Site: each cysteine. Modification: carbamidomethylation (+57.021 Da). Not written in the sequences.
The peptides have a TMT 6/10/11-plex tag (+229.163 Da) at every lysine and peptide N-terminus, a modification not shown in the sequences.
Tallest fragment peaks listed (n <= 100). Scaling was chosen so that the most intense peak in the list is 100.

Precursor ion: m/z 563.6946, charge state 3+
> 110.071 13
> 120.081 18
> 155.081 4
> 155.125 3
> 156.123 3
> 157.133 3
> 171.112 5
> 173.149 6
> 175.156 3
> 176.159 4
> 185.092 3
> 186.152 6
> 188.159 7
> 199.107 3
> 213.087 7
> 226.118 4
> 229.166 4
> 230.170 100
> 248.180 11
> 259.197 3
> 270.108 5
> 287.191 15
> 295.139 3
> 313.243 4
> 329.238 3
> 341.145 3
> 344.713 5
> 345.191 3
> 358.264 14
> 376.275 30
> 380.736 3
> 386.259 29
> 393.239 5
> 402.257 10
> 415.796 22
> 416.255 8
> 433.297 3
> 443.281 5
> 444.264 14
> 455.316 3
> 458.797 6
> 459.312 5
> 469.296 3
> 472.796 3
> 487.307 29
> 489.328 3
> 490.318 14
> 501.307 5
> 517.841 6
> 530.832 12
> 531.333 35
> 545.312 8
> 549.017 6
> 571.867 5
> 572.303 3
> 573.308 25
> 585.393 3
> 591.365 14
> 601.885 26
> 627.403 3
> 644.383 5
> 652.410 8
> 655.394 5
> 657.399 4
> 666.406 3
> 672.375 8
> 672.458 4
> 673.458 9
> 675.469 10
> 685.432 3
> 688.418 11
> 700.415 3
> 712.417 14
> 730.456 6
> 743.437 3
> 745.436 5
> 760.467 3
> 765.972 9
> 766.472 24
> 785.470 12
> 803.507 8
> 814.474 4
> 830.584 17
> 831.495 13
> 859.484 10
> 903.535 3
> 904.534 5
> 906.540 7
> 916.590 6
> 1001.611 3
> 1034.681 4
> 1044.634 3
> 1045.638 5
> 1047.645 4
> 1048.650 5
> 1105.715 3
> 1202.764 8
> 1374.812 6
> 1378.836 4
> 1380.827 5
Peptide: GVTPAGFPKK [99%]
Modified residues: only the fixed ones; Molecular formula: C71[13C]12H136N15[15N]3O18; Theoretical neutral mass: 1688.0594 Da; Precursor error: +1.5 ppm; Bonds covered: 8 of 9; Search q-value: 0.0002; Protein match: Palladin (Palld, Q9ET54); Taxon: Mus musculus
Fragment assignments:
* 376.28 = y1
* 830.58 = y3
* 415.80 = y3^2
* 489.33 = y4^2
* 1034.68 = y5
* 517.84 = y5^2
* 1105.72 = y6
* 1202.76 = y7
* 601.89 = y7^2
* 652.41 = y8^2
* 287.19 = b1
* 386.26 = b2
* 487.31 = b3
* 655.39 = b5
* 712.42 = b6
* 859.48 = b7
* 657.40 = b9^2
* 469.30 = b3-H2O
* 259.20 = a1
* 358.26 = a2
* 459.31 = a3
* 627.40 = a5
* 831.50 = a7
* 226.12 = PAG internal
* 120.08 = imm(F)
* 230.17 = tag ion

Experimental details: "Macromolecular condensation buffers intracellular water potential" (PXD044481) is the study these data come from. Sampled organism(s): Mus musculus. Conditions of this sample: material: primary lung fibroblasts; tmt channels: control, hypoosmotic, hyperosmotic, low temperature, high temperature (duplicates) mixed in one run. Proteins were proteolysed with trypsin. Note that the data were acquired on Q Exactive with HCD fragmentation.